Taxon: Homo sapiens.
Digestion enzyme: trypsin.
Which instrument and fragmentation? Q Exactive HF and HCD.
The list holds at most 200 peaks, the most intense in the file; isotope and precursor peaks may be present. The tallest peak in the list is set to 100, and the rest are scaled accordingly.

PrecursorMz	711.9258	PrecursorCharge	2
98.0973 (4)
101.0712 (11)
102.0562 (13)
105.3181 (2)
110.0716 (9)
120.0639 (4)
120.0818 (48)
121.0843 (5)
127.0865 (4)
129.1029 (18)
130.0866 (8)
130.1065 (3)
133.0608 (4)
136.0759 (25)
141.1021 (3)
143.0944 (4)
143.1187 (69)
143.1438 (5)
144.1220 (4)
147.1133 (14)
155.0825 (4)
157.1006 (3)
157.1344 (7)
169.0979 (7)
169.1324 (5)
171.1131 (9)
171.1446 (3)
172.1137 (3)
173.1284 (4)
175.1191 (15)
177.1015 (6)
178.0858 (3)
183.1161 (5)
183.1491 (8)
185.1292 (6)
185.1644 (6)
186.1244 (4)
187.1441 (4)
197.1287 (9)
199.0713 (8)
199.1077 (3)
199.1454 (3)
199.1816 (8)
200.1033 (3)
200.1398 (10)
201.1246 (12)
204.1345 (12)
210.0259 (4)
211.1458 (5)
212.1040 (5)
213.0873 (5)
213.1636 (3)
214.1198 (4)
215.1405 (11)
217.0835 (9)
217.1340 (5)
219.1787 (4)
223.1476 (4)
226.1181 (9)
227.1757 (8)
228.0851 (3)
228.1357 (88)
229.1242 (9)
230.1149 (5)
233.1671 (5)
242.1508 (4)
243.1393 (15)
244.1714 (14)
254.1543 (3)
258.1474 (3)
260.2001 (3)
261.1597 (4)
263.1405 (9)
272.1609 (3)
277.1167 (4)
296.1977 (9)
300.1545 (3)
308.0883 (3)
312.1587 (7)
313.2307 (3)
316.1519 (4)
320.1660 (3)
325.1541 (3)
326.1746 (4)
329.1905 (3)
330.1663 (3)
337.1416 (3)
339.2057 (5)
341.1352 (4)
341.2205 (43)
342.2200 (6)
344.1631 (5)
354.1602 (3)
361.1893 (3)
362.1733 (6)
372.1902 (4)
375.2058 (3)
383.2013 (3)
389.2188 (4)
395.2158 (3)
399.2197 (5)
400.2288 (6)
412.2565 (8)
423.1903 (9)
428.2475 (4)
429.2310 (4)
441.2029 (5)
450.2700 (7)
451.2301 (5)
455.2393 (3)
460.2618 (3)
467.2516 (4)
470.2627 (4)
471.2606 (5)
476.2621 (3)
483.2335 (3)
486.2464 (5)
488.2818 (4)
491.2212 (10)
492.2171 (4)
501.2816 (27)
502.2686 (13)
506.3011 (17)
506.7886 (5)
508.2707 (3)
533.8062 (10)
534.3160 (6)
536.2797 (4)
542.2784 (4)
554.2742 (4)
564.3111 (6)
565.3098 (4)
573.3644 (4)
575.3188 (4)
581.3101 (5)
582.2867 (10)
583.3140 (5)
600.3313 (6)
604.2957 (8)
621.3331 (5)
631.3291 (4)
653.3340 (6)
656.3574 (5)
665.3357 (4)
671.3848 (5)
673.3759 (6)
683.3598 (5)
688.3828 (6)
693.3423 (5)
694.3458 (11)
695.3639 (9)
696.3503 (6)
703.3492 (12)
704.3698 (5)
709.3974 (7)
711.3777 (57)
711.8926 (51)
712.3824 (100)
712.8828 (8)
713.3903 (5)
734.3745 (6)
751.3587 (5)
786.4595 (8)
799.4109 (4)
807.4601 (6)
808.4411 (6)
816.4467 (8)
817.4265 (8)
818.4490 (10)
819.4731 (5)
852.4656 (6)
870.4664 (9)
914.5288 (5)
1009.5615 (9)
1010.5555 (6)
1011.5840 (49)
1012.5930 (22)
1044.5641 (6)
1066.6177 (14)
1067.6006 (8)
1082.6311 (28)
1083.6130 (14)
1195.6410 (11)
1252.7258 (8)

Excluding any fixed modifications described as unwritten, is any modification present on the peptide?
Yes, carbamidomethylation on the N-terminus.

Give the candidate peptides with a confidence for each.
- [Carbamidomethyl]-LGIAPQIQDLLGK: 0.85

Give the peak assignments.
101.0712: Imm-Q
129.1029: y1-H2O
130.0866: y1-NH3
130.1065: y1-H2O isotope
143.1187: a1
144.1220: a1 isotope
147.1133: y1
171.1131: b1
186.1244: y2-H2O
200.1398: a2
204.1345: y2
228.1357: b2
242.1508: internal GIA
339.2057: internal PQI
341.2205: b3
412.2565: b4
470.2627: internal IQDL
506.3011: y9^2
582.2867: internal PQIQD
656.3574: y6-NH3
673.3759: y6
786.4595: y7
914.5288: y8
1011.5840: y9
1012.5930: y9 isotope
1082.6311: y10
1252.7258: y12

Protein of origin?
Ras GTPase-activating-like protein IQGAP2 (IQGAP2, Q13576), residues 159 to 171.